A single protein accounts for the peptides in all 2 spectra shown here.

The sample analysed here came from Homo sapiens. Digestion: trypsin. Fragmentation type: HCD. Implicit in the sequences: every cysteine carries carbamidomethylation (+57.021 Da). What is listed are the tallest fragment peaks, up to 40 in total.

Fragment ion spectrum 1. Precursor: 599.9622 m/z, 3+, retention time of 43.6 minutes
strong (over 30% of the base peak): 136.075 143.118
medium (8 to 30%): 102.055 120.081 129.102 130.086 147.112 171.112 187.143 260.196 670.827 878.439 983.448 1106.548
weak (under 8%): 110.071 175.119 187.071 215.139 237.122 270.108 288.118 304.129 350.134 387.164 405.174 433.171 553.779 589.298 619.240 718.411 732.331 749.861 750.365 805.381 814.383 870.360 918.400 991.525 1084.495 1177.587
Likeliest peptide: GIEGTYADLCTNKDLK
P(correct): 0.99
Not ruled out: none
Assigned peaks:
147.112  y(1)
260.196  y(2)
718.411  y(6)
878.439  y(7)
991.525  y(8)
1106.548  y(9)
553.779  y(9)^2+
1177.587  y(10)
589.298  y(10)^2+
670.827  y(11)^2+
749.861  y(13)^2+
814.383  y(14)^2+
171.112  b(2)
129.102  y(1)-H2O
130.086  y(1)-NH3
805.381  y(14)-H2O^2+
143.118  a(2)
187.071  internal-EG
270.108  internal-EGT-H2O
288.118  internal-EGT
350.134  internal-YAD
102.055  imm E
136.075  imm Y
750.365  y(13)^2+ isotope

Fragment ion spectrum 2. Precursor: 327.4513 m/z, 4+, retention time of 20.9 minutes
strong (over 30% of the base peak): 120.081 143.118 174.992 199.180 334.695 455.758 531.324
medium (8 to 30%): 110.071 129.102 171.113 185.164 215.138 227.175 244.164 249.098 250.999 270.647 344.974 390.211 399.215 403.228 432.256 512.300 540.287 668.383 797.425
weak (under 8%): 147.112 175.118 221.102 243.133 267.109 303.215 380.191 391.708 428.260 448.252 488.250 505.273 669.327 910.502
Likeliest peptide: AVLLLEHVERK
P(correct): 0.99
Not ruled out: none
Assigned peaks:
147.112  y(1)
303.215  y(2)
432.256  y(3)
531.324  y(4)
668.383  y(5)
334.695  y(5)^2+
797.425  y(6)
399.215  y(6)^2+
910.502  y(7)
455.758  y(7)^2+
512.300  y(8)^2+
171.113  b(2)
129.102  y(1)-H2O
390.211  y(6)-H2O^2+
143.118  a(2)
199.180  internal-LL-CO
215.138  internal-LE-CO
227.175  internal-LL
243.133  internal-LE
249.098  internal-EH-H2O
267.109  internal-EH
380.191  internal-LEH
110.071  imm H

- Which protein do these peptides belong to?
  Long-chain-fatty-acid--CoA ligase 6 (ACSL6, Q9UKU0).

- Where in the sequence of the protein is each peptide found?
  AVLLLEHVERK (206-216), GIEGTYADLCTNKDLK (616-631).

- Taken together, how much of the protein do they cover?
  27 of its 697 residues (4%).